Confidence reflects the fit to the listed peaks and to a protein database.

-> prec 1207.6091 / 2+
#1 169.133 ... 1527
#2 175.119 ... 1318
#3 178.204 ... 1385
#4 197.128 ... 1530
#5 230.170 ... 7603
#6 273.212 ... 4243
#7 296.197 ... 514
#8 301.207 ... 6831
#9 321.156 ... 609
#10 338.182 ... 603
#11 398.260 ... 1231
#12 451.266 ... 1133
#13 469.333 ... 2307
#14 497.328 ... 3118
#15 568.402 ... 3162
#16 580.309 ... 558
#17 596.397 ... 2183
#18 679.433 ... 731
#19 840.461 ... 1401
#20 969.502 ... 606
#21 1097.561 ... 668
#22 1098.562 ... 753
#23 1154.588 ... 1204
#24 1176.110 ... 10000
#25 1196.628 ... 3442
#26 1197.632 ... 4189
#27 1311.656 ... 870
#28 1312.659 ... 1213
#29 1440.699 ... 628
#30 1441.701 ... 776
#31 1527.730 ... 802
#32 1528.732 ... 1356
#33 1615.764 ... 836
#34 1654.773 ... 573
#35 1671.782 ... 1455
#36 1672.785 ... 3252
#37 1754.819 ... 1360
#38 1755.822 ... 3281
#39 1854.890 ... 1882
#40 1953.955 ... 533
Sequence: (tmt)-APVVM(ox)GSSEDVQEFLEIYR
Estimated probability: 0.99
Modified residues: a TMT 6/10/11-plex tag on the N-terminus and oxidation on M5; Elemental formula: C104[13C]4H169N24[15N]O35S; Monoisotopic mass: 2413.2038 Da; Mass error: -0.1 ppm; Cleavages seen: 16 of 18; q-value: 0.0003; Organism: Mus musculus; Observed mass: 2413.204 Da; Order not shown by the fragments: G6-S7, F14-L15
What each peak is: {"175.12": "y1", "338.18": "y2", "451.27": "y3", "580.31": "y4", "840.46": "y6", "969.50": "y7", "1097.56": "y8", "1196.63": "y9", "1311.66": "y10", "1440.70": "y11", "1527.73": "y12", "1671.78": "y14", "301.21": "b1", "398.26": "b2", "497.33": "b3", "596.40": "b4", "321.16": "y2-NH3", "1754.82": "y15-CH4SO", "679.43": "b5-CH4SO", "1154.59": "b10-CH4SO", "273.21": "a1", "469.33": "a3", "568.40": "a4", "169.13": "int(PV-CO)", "197.13": "int(PV)", "296.20": "int(PVV)", "230.17": "intact tag", "1098.56": "y8 iso1", "1197.63": "y9 iso1", "1312.66": "y10 iso1", "1441.70": "y11 iso1", "1528.73": "y12 iso1"}

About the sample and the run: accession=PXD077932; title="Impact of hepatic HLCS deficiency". Sample from Mus musculus. Sample details: run type: fraction series; material: liver; genotype: Hlcs floxed; time: 24 h fasted; tmt mix: eGFP-injected control and iCre-injected Hlcs liver knockout; fraction: 14. The protein sample was treated with trypsin for digestion. Acquisition details: instrument Orbitrap Fusion Lumos, fragmentation HCD.